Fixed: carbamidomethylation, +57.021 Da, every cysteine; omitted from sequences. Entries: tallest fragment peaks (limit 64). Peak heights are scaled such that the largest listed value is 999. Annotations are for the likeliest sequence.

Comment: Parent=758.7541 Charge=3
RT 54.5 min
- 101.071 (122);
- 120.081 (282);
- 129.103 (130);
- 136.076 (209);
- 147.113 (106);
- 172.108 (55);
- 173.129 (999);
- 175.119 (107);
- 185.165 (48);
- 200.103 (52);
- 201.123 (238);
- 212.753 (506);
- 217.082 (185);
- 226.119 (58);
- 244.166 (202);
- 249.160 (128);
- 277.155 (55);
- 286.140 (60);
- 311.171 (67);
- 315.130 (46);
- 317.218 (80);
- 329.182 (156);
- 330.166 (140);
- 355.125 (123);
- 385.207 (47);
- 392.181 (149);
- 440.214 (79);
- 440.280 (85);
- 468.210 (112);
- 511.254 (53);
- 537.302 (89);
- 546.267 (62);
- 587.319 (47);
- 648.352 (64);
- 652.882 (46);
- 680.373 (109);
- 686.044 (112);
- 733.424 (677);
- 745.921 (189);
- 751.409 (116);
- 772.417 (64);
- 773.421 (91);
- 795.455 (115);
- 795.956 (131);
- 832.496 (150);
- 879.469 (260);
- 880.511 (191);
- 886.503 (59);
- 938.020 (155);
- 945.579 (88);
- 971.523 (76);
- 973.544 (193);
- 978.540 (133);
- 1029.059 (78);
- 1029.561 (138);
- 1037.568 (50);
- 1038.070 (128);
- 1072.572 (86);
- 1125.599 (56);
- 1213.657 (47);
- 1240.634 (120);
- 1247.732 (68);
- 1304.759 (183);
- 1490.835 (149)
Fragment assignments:
* 147.113 = y_1
* 317.218 = y_3
* 537.302 = y_5
* 733.424 = y_7
* 832.496 = y_8
* 945.579 = y_9
* 1247.732 = y_12
* 1304.759 = y_13
* 652.882 = y_13++
* 1490.835 = y_14
* 745.921 = y_14++
* 795.455 = y_15++
* 880.511 = y_17++
* 938.020 = y_18++
* 973.544 = y_19++
* 1037.568 = y_20++
* 201.123 = b_2
* 329.182 = b_3
* 129.103 = y_1-H2O
* 1029.059 = y_20-NH3++
* 311.171 = b_3-H2O
* 173.129 = a_2
* 172.108 = int. QA-CO
* 200.103 = int. QA
* 286.140 = int. DGL
* 315.130 = int. QAD
* 385.207 = int. DGLV
* 587.319 = int. PVGYGI
* 101.071 = imm(Q)
* 136.076 = imm(Y)
* 795.956 = y_15++ isotope
* 1029.561 = y_20-NH3++ isotope
Peptide call: SIQADGLVWGSSKLVPVGYGIK
Chance of being right: 99%
Modified residues: none
Elemental formula: C105H168N26O30
Intensity explained: 57%
Bonds covered: 14 of 21
Source protein: Elongation factor 1-beta (EEF1B2, P24534)
Protein's organism: Homo sapiens

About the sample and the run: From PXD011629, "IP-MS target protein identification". Sample conditions: material: SDS-PAGE gel band of immunoprecipitate; treatment: immunoprecipitation with monoclonal antibody; extract: antibody pull-down, in-gel digest. Proteins were digested with trypsin. MS/MS fragmentation: HCD.